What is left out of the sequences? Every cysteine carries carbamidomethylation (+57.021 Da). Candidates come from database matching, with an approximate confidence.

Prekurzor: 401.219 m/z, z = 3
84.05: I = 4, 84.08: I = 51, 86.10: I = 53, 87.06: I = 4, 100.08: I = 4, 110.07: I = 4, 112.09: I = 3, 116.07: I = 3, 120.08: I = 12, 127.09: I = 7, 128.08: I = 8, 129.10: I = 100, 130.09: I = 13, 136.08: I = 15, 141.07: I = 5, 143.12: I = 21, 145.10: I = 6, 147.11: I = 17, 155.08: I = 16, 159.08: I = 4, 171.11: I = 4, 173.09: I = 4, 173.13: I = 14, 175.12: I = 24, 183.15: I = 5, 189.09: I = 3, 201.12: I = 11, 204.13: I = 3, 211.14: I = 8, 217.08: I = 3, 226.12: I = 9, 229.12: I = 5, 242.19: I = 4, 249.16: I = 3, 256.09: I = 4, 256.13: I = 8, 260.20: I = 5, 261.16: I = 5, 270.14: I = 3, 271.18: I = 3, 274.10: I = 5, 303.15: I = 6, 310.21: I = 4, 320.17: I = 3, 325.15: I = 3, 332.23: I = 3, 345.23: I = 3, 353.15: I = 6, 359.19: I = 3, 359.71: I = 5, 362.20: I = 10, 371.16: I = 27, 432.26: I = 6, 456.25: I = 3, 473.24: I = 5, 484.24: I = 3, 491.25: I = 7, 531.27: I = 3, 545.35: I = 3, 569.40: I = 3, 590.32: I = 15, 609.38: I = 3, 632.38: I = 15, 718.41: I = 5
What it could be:
1. PGTDIKVETNK | very high
Modified residues: none | Theoretical neutral mass: 1200.6350 Da | Matched intensity: 61% | Bonds covered: 9 of 10 | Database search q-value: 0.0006 | Termini: one end was not made by the enzyme | Residues the ladder does not order: P1-G2
Peak identities: 84.05 is Imm-E-H2O, 84.08 is Imm-K-NH3, 86.10 is Imm-L/I, 87.06 is Imm-N, 127.09 is a2+, 129.10 is y1-H2O+, 130.09 is y1-NH3+, 147.11 is y1+, 155.08 is b2+, 173.09 is y3-NH3++, 256.09 is int(GTD-H2O), 256.13 is b3+, 261.16 is y2+, 274.10 is int(GTD), 353.15 is b4-H2O+, 359.71 is y6++, 362.20 is y3+, 371.16 is b4+, 456.25 is a5+, 473.24 is y4-H2O+, 484.24 is b5+, 491.25 is y4+, 590.32 is y5+, 718.41 is y6+

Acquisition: Proteins were digested with trypsin. Precursors were fragmented using HCD; instrument: Q Exactive.